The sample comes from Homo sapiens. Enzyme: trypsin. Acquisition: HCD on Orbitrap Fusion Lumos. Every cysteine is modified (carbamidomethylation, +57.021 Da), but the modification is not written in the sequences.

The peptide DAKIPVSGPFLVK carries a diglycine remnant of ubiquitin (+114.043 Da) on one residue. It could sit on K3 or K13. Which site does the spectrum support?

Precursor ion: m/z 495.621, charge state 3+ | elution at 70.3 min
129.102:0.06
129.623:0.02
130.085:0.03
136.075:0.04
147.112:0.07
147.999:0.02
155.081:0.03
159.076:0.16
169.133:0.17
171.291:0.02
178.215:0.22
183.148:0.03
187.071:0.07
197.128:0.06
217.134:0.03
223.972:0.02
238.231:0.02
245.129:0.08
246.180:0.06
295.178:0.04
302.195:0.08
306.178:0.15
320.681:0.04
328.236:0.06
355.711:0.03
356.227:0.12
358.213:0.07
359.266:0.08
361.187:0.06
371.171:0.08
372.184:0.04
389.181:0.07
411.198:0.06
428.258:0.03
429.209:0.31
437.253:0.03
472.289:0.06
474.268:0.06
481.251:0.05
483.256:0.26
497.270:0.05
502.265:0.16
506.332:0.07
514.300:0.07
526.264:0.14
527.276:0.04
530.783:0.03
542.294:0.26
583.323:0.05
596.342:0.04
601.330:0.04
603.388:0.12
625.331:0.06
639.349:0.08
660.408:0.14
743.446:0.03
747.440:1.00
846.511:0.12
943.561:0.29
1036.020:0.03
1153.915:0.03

The modification is on K3: DAK(gg)IPVSGPFLVK. Modification at K3 explains b3 at 429.209, y7 at 747.440 and y9 at 943.561; modification at K13 does not.

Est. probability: 99%
Identified fragments: 129.102 [y1-18], 130.085 [y1-17], 147.112 [y1], 155.081 [int(GP)], 159.076 [a2], 169.133 [int(PV-28)], 187.071 [b2], 197.128 [int(PV)], 217.134 [int(PF-28)], 245.129 [int(PF)], 246.180 [y2], 302.195 [y5^2+], 328.236 [int(K(gg)I-28)], 356.227 [int(K(gg)I)], 358.213 [int(PFL)], 359.266 [y3], 389.181 [int(SGPF)], 411.198 [b3-18], 429.209 [b3], 472.289 [y9^2+], 481.251 [b9-18^2+], 506.332 [y4], 514.300 [a4], 542.294 [b4], 603.388 [y5], 639.349 [b5], 660.408 [y6], 747.440 [y7], 846.511 [y8], 943.561 [y9]